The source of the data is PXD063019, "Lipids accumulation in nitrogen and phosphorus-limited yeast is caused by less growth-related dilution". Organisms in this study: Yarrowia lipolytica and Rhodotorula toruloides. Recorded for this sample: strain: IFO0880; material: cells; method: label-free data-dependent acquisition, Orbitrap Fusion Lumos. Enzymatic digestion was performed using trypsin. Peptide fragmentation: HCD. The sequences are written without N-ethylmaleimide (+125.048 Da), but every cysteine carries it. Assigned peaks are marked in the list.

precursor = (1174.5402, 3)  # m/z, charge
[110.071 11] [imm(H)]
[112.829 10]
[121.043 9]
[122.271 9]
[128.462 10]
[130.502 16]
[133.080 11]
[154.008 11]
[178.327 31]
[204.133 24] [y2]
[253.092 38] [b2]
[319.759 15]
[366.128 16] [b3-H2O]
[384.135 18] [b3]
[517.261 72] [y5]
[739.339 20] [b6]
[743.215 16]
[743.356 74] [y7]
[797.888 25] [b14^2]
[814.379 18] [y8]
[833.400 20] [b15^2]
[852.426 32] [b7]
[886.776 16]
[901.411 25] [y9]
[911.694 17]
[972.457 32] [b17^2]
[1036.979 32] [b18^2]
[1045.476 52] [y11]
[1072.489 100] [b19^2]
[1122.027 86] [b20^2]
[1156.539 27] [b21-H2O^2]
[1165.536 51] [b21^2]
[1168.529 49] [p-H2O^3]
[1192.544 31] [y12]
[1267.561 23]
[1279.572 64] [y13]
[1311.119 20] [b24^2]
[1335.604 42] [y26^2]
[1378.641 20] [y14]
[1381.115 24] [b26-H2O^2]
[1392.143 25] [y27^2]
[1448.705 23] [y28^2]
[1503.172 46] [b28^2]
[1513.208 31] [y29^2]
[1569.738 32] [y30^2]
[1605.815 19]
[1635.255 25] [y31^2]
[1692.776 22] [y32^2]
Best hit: HDMIEILGPRPYGDAYDEAVSFGSSAPEPTDGK
Reliability: very high, 99%
Calculated monoisotopic mass: 3520.6093 Da; Error: -3.0 ppm; Bonds covered: 20 of 32; Precursor neutral mass: 3520.599 Da; Residues whose order the peaks leave open: G8-D14, Y16-D17, G23-S24, P27-E28, P29-D31, G32-K33